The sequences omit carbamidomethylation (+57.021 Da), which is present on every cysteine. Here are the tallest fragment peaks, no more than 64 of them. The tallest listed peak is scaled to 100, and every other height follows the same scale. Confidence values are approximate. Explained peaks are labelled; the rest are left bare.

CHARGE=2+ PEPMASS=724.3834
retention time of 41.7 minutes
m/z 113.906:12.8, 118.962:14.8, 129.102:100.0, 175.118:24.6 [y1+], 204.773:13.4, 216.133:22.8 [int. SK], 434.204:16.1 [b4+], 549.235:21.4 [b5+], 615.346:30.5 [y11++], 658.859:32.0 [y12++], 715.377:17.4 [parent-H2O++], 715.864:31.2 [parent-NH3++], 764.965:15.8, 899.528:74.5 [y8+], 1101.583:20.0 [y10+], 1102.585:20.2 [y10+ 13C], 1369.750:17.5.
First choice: MSKSDPDKLATVR (0.99)
Calculated mass: 1446.7501 Da; Precursor mass error: +1.5 ppm; Bonds covered: 6 of 12; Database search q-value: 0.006; Stretches of unproven order: P6-V12

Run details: The study's record names Homo sapiens and Mus musculus. The proteins underwent trypsin digestion. Instrument of acquisition: Q Exactive.